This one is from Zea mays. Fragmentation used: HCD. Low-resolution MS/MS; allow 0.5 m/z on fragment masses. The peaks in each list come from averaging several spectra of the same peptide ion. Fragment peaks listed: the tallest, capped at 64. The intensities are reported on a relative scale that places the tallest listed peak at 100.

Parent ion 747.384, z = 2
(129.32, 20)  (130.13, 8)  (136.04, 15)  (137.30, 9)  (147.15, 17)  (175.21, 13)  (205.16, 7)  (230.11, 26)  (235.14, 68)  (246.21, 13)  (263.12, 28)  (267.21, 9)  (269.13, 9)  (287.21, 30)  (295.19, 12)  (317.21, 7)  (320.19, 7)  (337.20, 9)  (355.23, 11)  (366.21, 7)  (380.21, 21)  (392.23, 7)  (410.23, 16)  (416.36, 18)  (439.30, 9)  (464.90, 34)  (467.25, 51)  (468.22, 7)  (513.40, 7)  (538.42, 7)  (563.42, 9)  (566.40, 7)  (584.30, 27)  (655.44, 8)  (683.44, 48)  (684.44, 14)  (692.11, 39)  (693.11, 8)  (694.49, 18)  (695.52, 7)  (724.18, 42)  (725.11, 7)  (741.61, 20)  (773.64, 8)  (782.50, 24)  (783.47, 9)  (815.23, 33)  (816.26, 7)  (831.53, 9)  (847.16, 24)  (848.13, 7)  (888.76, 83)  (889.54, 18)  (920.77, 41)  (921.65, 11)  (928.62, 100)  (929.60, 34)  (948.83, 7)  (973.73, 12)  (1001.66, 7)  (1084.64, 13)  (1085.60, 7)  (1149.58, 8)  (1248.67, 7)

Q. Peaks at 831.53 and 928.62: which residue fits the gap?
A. The two peaks differ by 97.09; this matches proline (P), residue mass 97.05.

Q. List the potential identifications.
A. DFFGVPHMFAVVK (confidence 0.99)

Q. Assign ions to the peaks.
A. y1 = 147.15; y2 = 246.21; y4 = 416.36; y5 = 563.42; y6 = 694.49; y7 = 831.53; y8 = 928.62; y8++ = 464.90; y10 = 1084.64; b2 = 263.12; b3 = 410.23; b4 = 467.25; b5 = 566.40; b10 = 1149.58; b11 = 1248.67; b3-H2O = 392.23; b7-H2O = 782.50; a2 = 235.14; a4 = 439.30; a5 = 538.42; b4 13C = 468.22; y6 13C = 695.52; b7-H2O 13C = 783.47; y8 13C = 929.60; y10 13C = 1085.60

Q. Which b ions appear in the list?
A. b2, b3, b4, b5, b10 and b11.